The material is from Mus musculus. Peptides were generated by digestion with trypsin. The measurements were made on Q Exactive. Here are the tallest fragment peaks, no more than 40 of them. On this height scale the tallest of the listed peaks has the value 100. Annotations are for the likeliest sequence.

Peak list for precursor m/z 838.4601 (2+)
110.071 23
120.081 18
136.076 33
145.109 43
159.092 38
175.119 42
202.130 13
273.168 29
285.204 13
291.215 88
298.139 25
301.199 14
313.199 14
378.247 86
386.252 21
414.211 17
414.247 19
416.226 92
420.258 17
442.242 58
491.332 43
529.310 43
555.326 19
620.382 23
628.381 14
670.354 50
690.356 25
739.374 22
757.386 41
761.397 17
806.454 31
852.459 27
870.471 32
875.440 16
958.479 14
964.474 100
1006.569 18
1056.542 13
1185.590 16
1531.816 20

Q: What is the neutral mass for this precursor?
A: Take the m/z, subtract 1.00728, multiply what remains by 2, and you get 1674.906 Da.

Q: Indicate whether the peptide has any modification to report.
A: Reportable modification: yes; an iTRAQ 4-plex tag on the N-terminus and an iTRAQ 4-plex tag on K12.

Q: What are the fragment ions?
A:
291.22 y1 +K[iTRAQ4plex]
378.25 y2 +S
491.33 y3 +I
806.45 y5 +WE
1006.57 y7 +SL
313.20 b2 +[iTRAQ4plex]-PA
442.24 b3 +E
555.33 b4 +I
670.35 b5 +D
757.39 b6 +S
870.47 b7 +L
1056.54 b8 +W
1185.59 b9 +E
739.37 b6-H2O
852.46 b7-H2O
285.20 a2
414.25 a3
159.09 imm W
145.11 tag ion

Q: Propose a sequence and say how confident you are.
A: {"[iTRAQ4plex]-PAEIDSLWEISK[iTRAQ4plex]": "near certain"}

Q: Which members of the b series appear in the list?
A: b2, b3, b4, b5, b6, b7, b8 and b9.

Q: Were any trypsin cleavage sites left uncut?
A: Missed sites: 0.

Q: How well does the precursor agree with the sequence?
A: The calculated value is m/z 838.4609, and the resulting error is -0.9 ppm.